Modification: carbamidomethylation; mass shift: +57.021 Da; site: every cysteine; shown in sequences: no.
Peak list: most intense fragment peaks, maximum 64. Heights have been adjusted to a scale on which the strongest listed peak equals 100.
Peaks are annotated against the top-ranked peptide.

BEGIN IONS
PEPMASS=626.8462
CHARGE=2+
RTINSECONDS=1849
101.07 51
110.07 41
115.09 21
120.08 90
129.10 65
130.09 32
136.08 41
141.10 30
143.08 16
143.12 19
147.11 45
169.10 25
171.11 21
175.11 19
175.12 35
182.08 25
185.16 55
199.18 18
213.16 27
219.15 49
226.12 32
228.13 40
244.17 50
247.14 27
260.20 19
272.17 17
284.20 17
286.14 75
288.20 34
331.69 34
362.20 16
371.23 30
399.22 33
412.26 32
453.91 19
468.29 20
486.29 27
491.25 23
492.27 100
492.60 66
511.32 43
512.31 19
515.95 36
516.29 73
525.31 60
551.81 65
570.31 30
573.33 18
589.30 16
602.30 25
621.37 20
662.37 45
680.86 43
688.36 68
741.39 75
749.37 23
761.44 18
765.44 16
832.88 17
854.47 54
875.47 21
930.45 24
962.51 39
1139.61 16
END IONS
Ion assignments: {"286.14": "b3", "741.39": "y7", "129.10": "y1-H2O", "854.47": "y8", "147.11": "y1", "110.07": "immonium H", "399.22": "b4", "130.09": "y1-NH3", "371.23": "a4", "570.31": "y11 2+", "491.25": "y5", "171.11": "b2", "143.12": "a2", "512.31": "b5", "1139.61": "y11", "362.20": "y4"}
Top candidate: LGDLLIHEGSAK
Assignment confidence: 99%
Not ruled out: -
Elemental formula: C55H93N15O18
Calculated monoisotopic mass: 1251.6823 Da
Error: -3.6 ppm
Matched intensity: 26%
Cleavages seen: 8 of 11
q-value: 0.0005
Observed mass: 1251.678 Da
Stretches of unproven order: I6-H7, G9-A11

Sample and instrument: Protease used: trypsin. The instrument was Orbitrap Exploris 480, and the fragmentation method was HCD.